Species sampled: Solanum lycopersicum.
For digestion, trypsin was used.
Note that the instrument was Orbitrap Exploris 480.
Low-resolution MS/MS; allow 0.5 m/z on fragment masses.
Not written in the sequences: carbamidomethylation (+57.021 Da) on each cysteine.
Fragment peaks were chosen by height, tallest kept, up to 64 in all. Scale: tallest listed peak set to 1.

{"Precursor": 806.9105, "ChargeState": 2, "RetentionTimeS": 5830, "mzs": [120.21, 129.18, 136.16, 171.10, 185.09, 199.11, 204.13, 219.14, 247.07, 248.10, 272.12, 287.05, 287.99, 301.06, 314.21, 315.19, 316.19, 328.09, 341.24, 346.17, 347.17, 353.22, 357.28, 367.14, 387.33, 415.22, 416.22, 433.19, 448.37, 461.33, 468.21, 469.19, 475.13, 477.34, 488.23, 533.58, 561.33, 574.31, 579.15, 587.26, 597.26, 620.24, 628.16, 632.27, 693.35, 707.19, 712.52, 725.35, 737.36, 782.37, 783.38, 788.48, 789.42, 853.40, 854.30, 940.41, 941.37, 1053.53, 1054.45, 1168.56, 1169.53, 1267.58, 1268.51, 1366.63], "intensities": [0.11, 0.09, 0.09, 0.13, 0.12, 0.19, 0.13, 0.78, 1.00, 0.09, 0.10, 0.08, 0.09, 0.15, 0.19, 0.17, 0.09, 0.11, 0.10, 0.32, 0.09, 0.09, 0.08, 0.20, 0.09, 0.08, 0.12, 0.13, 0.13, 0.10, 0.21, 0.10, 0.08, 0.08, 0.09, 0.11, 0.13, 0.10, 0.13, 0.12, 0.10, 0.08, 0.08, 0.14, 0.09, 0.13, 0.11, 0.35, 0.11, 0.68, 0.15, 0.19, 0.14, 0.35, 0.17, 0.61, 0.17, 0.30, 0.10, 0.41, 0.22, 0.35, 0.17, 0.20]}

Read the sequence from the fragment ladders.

For the precursor at m/z 806.9105 in charge state 2+, the neutral mass is 1611.806 Da.

With water plus a proton (19.018) as the starting point, the y ladder from the C-terminus reads:
y2 204.13: +185.11 = a gap that may be A + N, or G + K/Q (this step gives no order)
y3 367.14: +163.01 = Y
y4 468.21: +101.07 = T
y5 628.16: +159.95 = C(+57.02)
y6 725.35: +97.19 = P
y7 782.37: +57.02 = G
y8 853.40: +71.03 = A
y9 940.41: +87.01 = S
y10 1053.53: +113.12 = L/I
y11 1168.56: +115.03 = D
y12 1267.58: +99.02 = V
y13 1366.63: +99.05 = V
The last y ion falls 246.18 short of MH+, which corresponds to a gap that may be D + M, or F + V, or M(+15.99) + V (this step gives no order)

We read the b series from the N-terminus, starting from a proton (1.007):
b2 247.07: +246.06 = a gap that may be D + M, or F + V, or M(+15.99) + V (this step gives no order)
b3 346.17: +99.10 = V

What the steps support is [246.06 Da]VVDLSAGPCTY[185.11 Da]; they leave the rest open. L = Leu or Ile.

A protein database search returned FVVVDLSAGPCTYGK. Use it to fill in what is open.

- FV: calculated 246.137, observed 246.06
- GK: calculated 185.116, observed 185.11
Whole peptide: calculated 1611.797 Da, measured 1611.806.

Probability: 90%
Peak annotations:
ion	m/z
b2	247.07
a2	219.14
y7	782.37
y9	940.41
y11	1168.56
y6	725.35
y12	1267.58
y8	853.40
b3	346.17
y10	1053.53
y11 isotope	1169.53
y4	468.21
y3	367.14
y13	1366.63
y12 isotope	1268.51
y8 isotope	854.30
y9 isotope	941.37
y7 isotope	783.38
y2	204.13
y10 isotope	1054.45
y1-H2O	129.18
imm Y	136.16
y5	628.16